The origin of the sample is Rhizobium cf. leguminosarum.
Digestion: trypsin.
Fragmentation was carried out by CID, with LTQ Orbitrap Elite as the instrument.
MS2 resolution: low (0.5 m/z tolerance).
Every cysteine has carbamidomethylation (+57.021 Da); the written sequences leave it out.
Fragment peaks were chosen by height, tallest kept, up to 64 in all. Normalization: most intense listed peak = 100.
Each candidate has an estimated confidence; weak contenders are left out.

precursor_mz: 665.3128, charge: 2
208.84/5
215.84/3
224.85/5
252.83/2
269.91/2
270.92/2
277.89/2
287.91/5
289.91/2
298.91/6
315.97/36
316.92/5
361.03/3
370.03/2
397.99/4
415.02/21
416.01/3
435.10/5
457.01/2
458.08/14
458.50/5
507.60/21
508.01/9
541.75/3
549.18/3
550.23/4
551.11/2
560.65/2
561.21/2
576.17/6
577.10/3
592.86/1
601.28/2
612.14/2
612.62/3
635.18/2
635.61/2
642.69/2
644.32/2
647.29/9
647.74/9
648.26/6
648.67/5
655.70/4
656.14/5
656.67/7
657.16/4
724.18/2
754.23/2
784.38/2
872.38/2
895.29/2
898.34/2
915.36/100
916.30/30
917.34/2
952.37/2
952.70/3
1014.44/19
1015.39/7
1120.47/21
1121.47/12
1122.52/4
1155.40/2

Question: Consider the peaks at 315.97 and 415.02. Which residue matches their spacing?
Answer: A difference of 99.05 is observed; it matches valine (V), residue mass 99.07.

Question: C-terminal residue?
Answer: Arginine, R.

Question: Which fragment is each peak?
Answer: 361.03 is y3 +ADR, 576.17 is y5 +SQ, 915.36 is y8 +PNQ, 458.08 is y8²⁺, 1014.44 is y9 +V, 507.60 is y9²⁺, 315.97 is b2 +WE, 415.02 is b3 +V, 754.23 is b6 +PNQ, 1155.40 is b10, 416.01 is b3 iso1, 577.10 is y5 iso1, 916.30 is y8 iso1, 1015.39 is y9 iso1

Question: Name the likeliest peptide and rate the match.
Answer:
1) WEVPNQSQADR (prob. 0.99)

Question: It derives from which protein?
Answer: Filamentous hemagglutinin N-terminal domain-containing protein (HLI17_01515, A0A7Y2R0B7, Rhizobium laguerreae), residues 2688 to 2698.